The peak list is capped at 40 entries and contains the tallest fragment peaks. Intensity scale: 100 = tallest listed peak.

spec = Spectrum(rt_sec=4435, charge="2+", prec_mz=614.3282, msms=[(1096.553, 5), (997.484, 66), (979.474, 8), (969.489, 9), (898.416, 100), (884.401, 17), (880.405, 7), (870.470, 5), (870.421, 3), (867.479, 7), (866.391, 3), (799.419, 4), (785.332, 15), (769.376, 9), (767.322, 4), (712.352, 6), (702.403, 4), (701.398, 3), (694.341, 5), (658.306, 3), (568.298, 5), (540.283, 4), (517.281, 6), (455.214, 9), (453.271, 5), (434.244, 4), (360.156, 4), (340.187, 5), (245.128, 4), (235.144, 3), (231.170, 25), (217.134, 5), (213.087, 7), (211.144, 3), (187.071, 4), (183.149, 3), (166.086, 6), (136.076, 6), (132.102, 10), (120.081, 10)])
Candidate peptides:
  IPIEDGSGEVVL	high, 98%
Monoisotopic mass: 1226.6394 Da
Precursor error: +2.0 ppm
Explained intensity: 70%
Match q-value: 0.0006
Protein's organism: Homo sapiens
Neutral mass: 1226.642 Da
Residues whose order the peaks leave open: I1-P2, I3-E4, G6-S7
Identified fragments:
- y1, 132.102
- a2, 183.149
- int GE, 187.071
- b2, 211.144
- y2, 231.170
- int PIE, 340.187
- b4, 453.271
- int PIED, 455.214
- b5, 568.298
- b7-H2O, 694.341
- b7, 712.352
- b8, 769.376
- a9, 870.421
- b9-H2O, 880.405
- b9, 898.416
- a10, 969.489
- b10-H2O, 979.474
- b10, 997.484
- b11, 1096.553

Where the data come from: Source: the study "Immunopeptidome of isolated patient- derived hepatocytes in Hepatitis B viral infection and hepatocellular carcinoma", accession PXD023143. Sample origin: Homo sapiens. Enzyme: none (no digestion step). Fragment spectra were generated by HCD and measured on Orbitrap Fusion Lumos.